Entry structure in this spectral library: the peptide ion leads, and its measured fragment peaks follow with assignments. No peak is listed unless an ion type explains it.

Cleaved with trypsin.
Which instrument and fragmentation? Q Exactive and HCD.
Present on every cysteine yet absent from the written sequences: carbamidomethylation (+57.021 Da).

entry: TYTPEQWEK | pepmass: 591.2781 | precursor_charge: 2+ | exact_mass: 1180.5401
Mass | RA | assignment
:-: | :-: | :-:
84.045 | 188 | imm(E-H2O)
84.081 | 444 | imm(K-NH3)
101.071 | 141 | imm(Q)
102.055 | 171 | imm(E)
129.102 | 511 | y1-H2O+
130.086 | 139 | y1-NH3+
136.076 | 286 | imm(Y)
147.113 | 220 | y1+
237.123 | 999 | a2+
265.118 | 311 | b2+
355.161 | 109 | internal-PEQ
408.698 | 138 | y6++
462.235 | 93 | y3+
816.387 | 279 | y6+
917.435 | 123 | y7+
ID confidence: 0.95

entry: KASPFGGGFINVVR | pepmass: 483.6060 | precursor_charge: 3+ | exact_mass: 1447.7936
Mass | RA | assignment
:-: | :-: | :-:
120.081 | 999 | imm(F)
158.092 | 27 | y1-NH3+
175.119 | 166 | y1+
186.123 | 35 | internal-NV-CO
200.139 | 27 | b2+
214.119 | 37 | internal-NV
228.134 | 39 | internal-IN
257.160 | 61 | y2-NH3+
274.187 | 88 | y2+
287.171 | 36 | b3+
373.255 | 87 | y3+
384.225 | 42 | b4+
470.272 | 60 | y4-NH3+
487.298 | 400 | y4+
600.382 | 203 | y5+
702.356 | 106 | b8+
821.429 | 39 | a9+
849.425 | 91 | b9+
918.515 | 32 | y9+
ID confidence: 0.99